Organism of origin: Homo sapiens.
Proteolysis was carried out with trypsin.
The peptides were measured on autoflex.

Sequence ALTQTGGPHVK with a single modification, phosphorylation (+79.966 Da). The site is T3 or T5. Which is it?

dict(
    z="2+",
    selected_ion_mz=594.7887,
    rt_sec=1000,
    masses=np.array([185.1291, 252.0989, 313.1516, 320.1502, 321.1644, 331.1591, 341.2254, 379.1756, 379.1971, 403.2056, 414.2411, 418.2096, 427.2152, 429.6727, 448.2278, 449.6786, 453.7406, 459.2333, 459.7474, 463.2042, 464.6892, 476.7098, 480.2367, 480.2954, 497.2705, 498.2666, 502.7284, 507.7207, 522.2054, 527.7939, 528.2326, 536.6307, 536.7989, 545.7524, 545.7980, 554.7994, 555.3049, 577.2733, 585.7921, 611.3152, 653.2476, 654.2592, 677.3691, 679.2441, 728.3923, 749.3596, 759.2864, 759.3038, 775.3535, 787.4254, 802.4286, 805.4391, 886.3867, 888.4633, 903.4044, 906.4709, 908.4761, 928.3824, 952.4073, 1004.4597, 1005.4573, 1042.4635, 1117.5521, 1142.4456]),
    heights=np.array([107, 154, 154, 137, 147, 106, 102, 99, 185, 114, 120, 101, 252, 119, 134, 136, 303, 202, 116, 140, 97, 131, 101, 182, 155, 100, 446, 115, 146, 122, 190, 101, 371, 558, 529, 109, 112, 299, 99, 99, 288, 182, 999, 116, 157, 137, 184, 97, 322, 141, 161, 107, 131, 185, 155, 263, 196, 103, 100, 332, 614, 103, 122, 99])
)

Position of the modification: T5. Written out: ALTQT[Phospho]GGPHVK. The evidence from b4 at 414.2411, y7 at 775.3535 and y8 at 903.4044 fits T5 and not T3.

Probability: 0.99
Ion assignments:
185.1291	b2
379.1756	y7-18^2
414.2411	b4
453.7406	y9-98^2
463.2042	b9-18^2
480.2954	y4
497.2705	b5-98
502.7284	y9^2
545.7980	precursor-98^2
585.7921	precursor-18^2
611.3152	b7-98
677.3691	y7-98
775.3535	y7
805.4391	y8-98
886.3867	y8-17
903.4044	y8
906.4709	y9-98
1004.4597	y9
1042.4635	b10
1117.5521	y10